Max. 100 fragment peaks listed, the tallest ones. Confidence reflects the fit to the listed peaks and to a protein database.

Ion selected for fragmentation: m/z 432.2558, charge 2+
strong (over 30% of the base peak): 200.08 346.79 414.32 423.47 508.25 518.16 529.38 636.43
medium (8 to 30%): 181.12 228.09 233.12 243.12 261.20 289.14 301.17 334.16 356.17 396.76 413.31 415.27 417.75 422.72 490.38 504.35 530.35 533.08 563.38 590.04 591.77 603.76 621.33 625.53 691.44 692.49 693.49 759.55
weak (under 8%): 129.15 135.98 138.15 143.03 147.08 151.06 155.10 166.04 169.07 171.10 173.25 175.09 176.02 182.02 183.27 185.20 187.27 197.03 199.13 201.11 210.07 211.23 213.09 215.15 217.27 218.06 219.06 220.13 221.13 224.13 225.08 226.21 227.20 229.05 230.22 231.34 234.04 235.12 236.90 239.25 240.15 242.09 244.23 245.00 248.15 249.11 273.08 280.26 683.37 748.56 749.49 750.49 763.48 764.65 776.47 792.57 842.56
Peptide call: NLQDLVR[Label:13C(6)], probable, 95%
PTMs: a heavy SILAC label on R7; Elemental formula: C30[13C]6H64N12O12; Share of listed intensity explained: 31%; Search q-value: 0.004; Source protein: AP-3 complex subunit delta-1 (AP3D1, O14617); Protein positions: 17-23; Species: Homo sapiens
Assigned peaks: 181.12 -> y1; 280.26 -> y2; 508.25 -> y4; 636.43 -> y5; 749.49 -> y6; 228.09 -> b2; 356.17 -> b3; 683.37 -> b6; 200.08 -> a2; 423.47 -> p-H2O++

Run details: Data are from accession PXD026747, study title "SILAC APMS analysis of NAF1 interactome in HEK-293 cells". Sampled organism(s): Homo sapiens. Sample details: strain: Flp-In T-REx 293; material: cells; time: 3 h induction. Proteolytic enzyme: trypsin. What were the spectra measured on? LTQ Orbitrap Elite. Fragments were measured at unit resolution, so match them within 0.5 m/z.